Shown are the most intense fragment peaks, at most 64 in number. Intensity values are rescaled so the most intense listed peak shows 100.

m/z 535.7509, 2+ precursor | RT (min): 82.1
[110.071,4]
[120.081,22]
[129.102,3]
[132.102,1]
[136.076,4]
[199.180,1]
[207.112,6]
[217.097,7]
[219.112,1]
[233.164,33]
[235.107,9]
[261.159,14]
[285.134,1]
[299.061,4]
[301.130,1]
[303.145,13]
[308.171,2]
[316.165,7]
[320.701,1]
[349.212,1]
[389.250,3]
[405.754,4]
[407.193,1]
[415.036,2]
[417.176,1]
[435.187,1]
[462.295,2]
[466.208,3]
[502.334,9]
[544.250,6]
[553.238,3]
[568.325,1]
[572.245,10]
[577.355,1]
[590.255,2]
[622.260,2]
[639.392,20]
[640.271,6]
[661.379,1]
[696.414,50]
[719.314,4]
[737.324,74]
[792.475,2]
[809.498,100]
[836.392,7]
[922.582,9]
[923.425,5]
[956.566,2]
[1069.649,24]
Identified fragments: 303.145 is y_2 +HF; 466.208 is y_3 +Y; 553.238 is y_4 +S; 640.271 is y_5 +S; 737.324 is y_6 +P; 836.392 is y_7 +V; 923.425 is y_8 +S; 235.107 is b_2 +FS; 285.134 is y_2-H2O; 622.260 is y_5-H2O; 719.314 is y_6-H2O; 217.097 is b_2-H2O; 316.165 is b_3-H2O; 207.112 is a_2; 435.187 is internal PSSY; 572.245 is internal PSSYH; 110.071 is imm. H; 120.081 is imm. F; 136.076 is imm. Y
Call: FSVPSSYHF
Estimated probability: 0.99
Other contenders: none close
Chemical formula: C52H67N11O14; Share of listed intensity explained: 38%; Bond coverage: 7 of 8; Species: Homo sapiens; Observed mass: 1069.487 Da; Order not fixed by the main ion series: H8-F9

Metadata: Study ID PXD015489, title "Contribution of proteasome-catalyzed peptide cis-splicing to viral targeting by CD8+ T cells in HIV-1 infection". The sample was prepared from Homo sapiens. Protease digestion: not performed. Acquisition instrument: Orbitrap Fusion Lumos.